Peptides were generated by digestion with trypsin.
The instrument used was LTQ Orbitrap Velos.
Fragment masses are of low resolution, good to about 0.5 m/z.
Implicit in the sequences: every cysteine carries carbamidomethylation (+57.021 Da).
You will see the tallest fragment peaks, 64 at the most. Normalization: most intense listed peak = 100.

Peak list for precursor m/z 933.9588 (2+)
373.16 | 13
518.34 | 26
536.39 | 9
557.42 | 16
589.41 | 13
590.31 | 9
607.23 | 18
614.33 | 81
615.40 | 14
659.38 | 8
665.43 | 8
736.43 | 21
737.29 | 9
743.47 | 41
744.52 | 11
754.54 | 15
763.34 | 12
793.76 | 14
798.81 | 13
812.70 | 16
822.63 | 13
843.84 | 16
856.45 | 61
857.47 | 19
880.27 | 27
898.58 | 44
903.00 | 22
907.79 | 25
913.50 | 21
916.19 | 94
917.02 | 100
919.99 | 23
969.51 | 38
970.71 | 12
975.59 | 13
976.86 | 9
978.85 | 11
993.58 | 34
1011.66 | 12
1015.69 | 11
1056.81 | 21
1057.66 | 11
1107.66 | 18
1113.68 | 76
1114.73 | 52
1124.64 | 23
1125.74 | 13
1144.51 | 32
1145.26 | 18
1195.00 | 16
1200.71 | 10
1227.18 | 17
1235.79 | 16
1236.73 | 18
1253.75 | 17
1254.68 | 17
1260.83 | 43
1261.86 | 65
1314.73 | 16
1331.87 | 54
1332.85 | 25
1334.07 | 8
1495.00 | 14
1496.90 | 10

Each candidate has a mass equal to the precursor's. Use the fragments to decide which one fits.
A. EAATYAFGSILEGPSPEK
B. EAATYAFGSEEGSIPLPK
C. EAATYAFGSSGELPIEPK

A, sequence EAATYAFGSILEGPSPEK.

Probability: 99%
Ions assigned:
  373.16 y3 or b4
  518.34 b5-H2O
  536.39 b5
  557.42 y5
  589.41 b6-H2O
  607.23 b6
  614.33 y6
  615.40 y6 isotope
  736.43 b7-H2O
  737.29 b7-H2O isotope
  743.47 y7
  744.52 y7 isotope
  754.54 b7
  798.81 y15++
  856.45 y8
  857.47 y8 isotope
  898.58 b9
  969.51 y9
  970.71 y9 isotope
  993.58 b10-H2O
  1011.66 b10
  1056.81 y10
  1057.66 y10 isotope
  1113.68 y11
  1114.73 y11 isotope
  1124.64 b11
  1125.74 b11 isotope
  1235.79 b12-H2O
  1253.75 b12
  1254.68 b12 isotope
  1260.83 y12
  1314.73 y13-NH3
  1331.87 y13
  1332.85 y13 isotope
  1495.00 y14 or b15